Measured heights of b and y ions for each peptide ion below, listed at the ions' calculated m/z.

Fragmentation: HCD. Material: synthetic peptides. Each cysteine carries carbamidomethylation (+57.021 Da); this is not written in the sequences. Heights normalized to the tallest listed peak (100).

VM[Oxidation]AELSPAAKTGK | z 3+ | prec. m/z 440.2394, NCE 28
147.113 5 y1
204.134 4 y2
247.111 35 b2
252.661 3 y5^2
305.182 10 y3
318.148 8 b3
336.706 100 y7^2
380.222 18 y8^2
433.277 9 y4
436.764 15 y9^2
447.191 19 b4
501.285 9 y10^2
504.314 28 y5
536.803 61 y11^2
560.275 16 b5
575.351 30 y6
610.321 33 y12^2
647.307 9 b6
672.404 79 y7
759.436 26 y8
872.520 13 y9
1001.563 3 y10
1072.600 1 y11

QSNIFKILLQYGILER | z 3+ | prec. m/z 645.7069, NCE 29
175.119 9 y1
209.126 1 y3^2
216.098 12 b2
265.668 1 y4^2
304.162 7 y2
330.141 7 b3
375.711 9 y6^2
416.240 3 b7^2
417.246 25 y3
439.740 4 y7^2
443.225 6 b4
472.782 3 b8^2
496.282 2 y8^2
529.324 3 b9^2
530.330 14 y4
552.824 1 y9^2
587.351 95 y5
590.293 4 b5
593.353 2 b10^2
673.414 11 y11^2
674.885 1 b11^2
703.396 2 b12^2
718.388 2 b6
746.948 27 y12^2
750.414 100 y6
803.490 4 y13^2
816.480 3 b14^2
831.472 7 b7
860.511 16 y14^2
878.473 50 y7
904.027 11 y15^2
944.556 6 b8
991.557 28 y8
1057.641 4 b9
1104.641 16 y9
1185.699 2 b10
1217.725 7 y10
1345.820 1 y11
1405.784 1 b12
1492.889 1 y12

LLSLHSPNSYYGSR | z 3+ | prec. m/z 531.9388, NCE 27
175.119 1 y1
227.175 17 b2
241.622 5 y4^2
262.151 1 y2
314.207 1 b3
319.172 18 y3
323.153 2 y5^2
366.669 1 y6^2
431.743 2 b8^2
472.217 3 y8^2
475.259 3 b9^2
482.236 42 y4
515.733 2 y9^2
556.790 1 b10^2
564.350 1 b5
584.263 22 y10^2
640.805 4 y11^2
645.299 10 y5
651.382 3 b6
684.321 100 y12^2
732.331 16 y6
740.863 31 y13^2
846.374 2 y7
862.478 3 b8
943.427 15 y8
949.510 5 b9
1030.459 13 y9
1112.573 2 b10
1167.518 1 y10

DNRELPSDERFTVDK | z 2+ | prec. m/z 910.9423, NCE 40
147.113 32 y1
230.077 29 b2
262.140 43 y2
361.208 11 y3
386.178 33 b3
462.256 6 y4
515.221 39 b4
606.784 11 b10^2
609.324 10 y5
628.305 44 b5
765.425 19 y6
780.376 54 b13^2
812.390 74 b7
837.890 44 b14^2
853.429 41 y14^2
894.468 67 y7
927.417 100 b8
1056.459 12 b9
1193.580 34 y10
1306.664 6 y11

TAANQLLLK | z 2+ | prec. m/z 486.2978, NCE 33
147.113 26 y1
173.092 87 b2
244.129 8 b3
260.197 23 y2
358.172 2 b4
364.737 2 y6^2
373.281 25 y3
400.255 2 y7^2
435.774 1 y8^2
486.231 2 b5
486.365 18 y4
599.315 2 b6
614.424 13 y5
728.466 38 y6
799.504 100 y7
870.541 16 y8

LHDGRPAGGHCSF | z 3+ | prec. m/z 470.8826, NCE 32
166.086 38 y1
251.150 100 b2
253.118 33 y2
290.154 8 b5^2
366.177 15 b3
413.149 16 y3
431.220 11 b9^2
499.749 44 b10^2
523.235 28 y10^2
550.208 2 y4
579.300 5 b5
580.749 42 y11^2
649.278 19 y12^2
664.251 2 y6
804.411 2 b8
832.341 7 y8
861.433 28 b9
998.492 2 b10
1045.463 3 y10
1160.490 2 y11

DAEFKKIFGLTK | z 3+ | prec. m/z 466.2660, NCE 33
147.113 67 y1
187.071 96 b2
248.160 70 y2
283.171 13 y5^2
316.114 41 b3
339.713 3 y6^2
361.245 13 y3
403.760 10 y7^2
416.732 10 b7^2
418.266 77 y4
463.182 7 b4
467.808 29 y8^2
490.266 2 b8^2
518.777 1 b9^2
541.342 69 y9^2
565.334 100 y5
605.863 55 y10^2
625.843 2 b11^2
641.382 21 y11^2
678.419 38 y6
719.372 12 b6
806.513 38 y7
832.456 4 b7
934.608 7 y8

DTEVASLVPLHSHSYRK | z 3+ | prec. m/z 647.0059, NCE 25
147.113 15 y1
217.082 17 b2
346.124 38 b3
445.193 23 b4
516.230 11 b5
562.802 45 y9^2
603.262 3 b6
612.336 29 y10^2
625.325 16 b12^2
668.878 19 y11^2
690.368 3 y5
712.394 63 y12^2
716.346 4 b7
747.912 100 y13^2
797.447 36 y14^2
861.968 19 y15^2
896.952 4 b16^2
1124.596 7 y9

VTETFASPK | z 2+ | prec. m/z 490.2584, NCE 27
147.113 20 y1
201.123 57 b2
244.166 35 y2
275.155 1 y5^2
330.166 2 b3
331.198 20 y3
402.235 12 y4
440.724 10 y8^2
549.303 34 y5
649.319 1 b6
650.351 49 y6
736.351 1 b7
779.393 100 y7
880.441 65 y8

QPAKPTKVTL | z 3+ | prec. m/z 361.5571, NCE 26
132.102 61 y1
233.150 35 y2
329.710 100 y6^2
332.218 3 y3
393.758 33 y7^2
425.761 5 b8^2
429.276 9 y8^2
460.313 19 y4
476.285 40 b9^2
477.803 17 y9^2
561.361 29 y5
623.351 8 b6
658.413 90 y6
786.508 2 y7

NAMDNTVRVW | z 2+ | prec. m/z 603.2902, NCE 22
186.087 34 b2
205.097 100 y1
304.166 12 y2
317.128 19 b3
432.155 8 b4
451.711 10 b8^2
460.267 17 y3
501.245 17 b9^2
510.750 17 y8^2
546.269 7 y9^2
559.335 14 y4
647.245 5 b6
660.383 12 y5
774.426 20 y6
889.453 60 y7
902.415 14 b8
1001.483 51 b9
1020.493 56 y8
1091.530 2 y9

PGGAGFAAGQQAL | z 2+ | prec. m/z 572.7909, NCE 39
132.102 95 y1
155.081 33 b2
203.139 53 y2
212.103 50 b3
283.140 60 b4
331.198 6 y3
340.162 51 b5
487.230 71 b6
558.267 100 b7
629.304 56 b8
686.326 12 b9
814.384 18 b10
942.443 5 b11